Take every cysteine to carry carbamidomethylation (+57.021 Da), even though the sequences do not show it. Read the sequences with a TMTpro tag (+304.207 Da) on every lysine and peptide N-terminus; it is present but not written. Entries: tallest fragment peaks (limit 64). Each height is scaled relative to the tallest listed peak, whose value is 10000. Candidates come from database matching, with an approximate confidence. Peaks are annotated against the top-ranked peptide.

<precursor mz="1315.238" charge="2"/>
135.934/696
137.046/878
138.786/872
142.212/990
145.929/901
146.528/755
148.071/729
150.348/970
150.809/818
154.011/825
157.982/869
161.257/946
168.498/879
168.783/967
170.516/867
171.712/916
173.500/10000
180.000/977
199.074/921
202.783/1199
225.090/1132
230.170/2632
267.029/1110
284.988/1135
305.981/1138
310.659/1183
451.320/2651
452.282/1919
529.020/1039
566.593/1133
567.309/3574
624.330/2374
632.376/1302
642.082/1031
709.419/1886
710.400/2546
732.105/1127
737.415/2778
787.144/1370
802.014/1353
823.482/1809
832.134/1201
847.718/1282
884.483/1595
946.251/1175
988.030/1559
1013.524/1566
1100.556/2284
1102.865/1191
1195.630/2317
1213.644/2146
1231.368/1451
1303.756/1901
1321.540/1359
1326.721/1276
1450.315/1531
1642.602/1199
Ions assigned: 451.32 y1, 710.40 y4, 823.48 y5, 1303.76 y10, 452.28 b1, 567.31 b2, 624.33 b3, 737.42 b4, 884.48 b5, 1013.52 b6, 1100.56 b7, 1213.64 b8, 1326.72 b9, 1195.63 b8-H2O, 709.42 a4
Leading candidate: FDGIFESLLPVNGLLSGDK
Estimated confidence: 0.99
Theoretical neutral mass: 2628.4660 Da; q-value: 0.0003; Protein: Epidermal growth factor receptor substrate 15-like 1 (Eps15l1, A0A8I6A726); Protein positions: 131-149; Observed mass: 2628.461 Da

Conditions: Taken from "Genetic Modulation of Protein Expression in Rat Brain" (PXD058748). Sampled organism(s): Rattus norvegicus. Experimental condition: material: whole brain. Digestion: trypsin. Peptides were fragmented with HCD and the spectra were recorded on Orbitrap Fusion.